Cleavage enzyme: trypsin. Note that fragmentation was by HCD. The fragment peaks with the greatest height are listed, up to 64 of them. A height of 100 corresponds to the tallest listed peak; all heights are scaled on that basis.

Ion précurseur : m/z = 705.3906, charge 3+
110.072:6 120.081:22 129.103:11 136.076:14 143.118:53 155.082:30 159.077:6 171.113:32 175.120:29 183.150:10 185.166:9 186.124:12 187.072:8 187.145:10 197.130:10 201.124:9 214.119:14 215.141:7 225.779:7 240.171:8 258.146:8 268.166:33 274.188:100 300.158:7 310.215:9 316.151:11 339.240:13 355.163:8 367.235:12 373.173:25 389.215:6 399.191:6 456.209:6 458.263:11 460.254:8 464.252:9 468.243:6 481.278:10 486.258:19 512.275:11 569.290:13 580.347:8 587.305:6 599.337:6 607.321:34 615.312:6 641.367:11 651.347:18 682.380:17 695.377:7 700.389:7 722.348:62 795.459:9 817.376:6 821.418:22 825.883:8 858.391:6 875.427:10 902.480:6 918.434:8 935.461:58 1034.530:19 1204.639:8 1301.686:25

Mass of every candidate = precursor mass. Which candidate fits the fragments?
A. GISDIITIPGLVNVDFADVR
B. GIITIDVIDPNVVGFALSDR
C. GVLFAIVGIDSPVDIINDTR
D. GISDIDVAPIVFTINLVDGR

The answer is GISDIITIPGLVNVDFADVR, option A. The number of matched b and y ions is 18 for A, 2 for B, 1 for C and 5 for D.

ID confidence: 0.99
Ion assignments: imm. F = 120.081; a2 = 143.118; int PG = 155.082; int AD-CO = 159.077; b2 = 171.113; y1 = 175.120; int VN-CO = 186.124; int AD = 187.072; int IT-CO = 187.145; int IT-H2O = 197.130; int IS = 201.124; int VN = 214.119; int IT = 215.141; b3 = 258.146; int IPG = 268.166; y2 = 274.188; int ISD = 316.151; b4-H2O = 355.163; int PGLV = 367.235; b4 = 373.173; y3 = 389.215; a5 = 458.263; y4 = 460.254; b5-H2O = 468.243; int PGLVN = 481.278; b5 = 486.258; int PGLVNV = 580.347; b6 = 599.337; y5 = 607.321; y12++ = 651.347; b7-H2O = 682.380; b7 = 700.389; y6 = 722.348; b8-H2O = 795.459; y7 = 821.418; y8-NH3 = 918.434; y8 = 935.461; y9 = 1034.530; y11 = 1204.639; y12 = 1301.686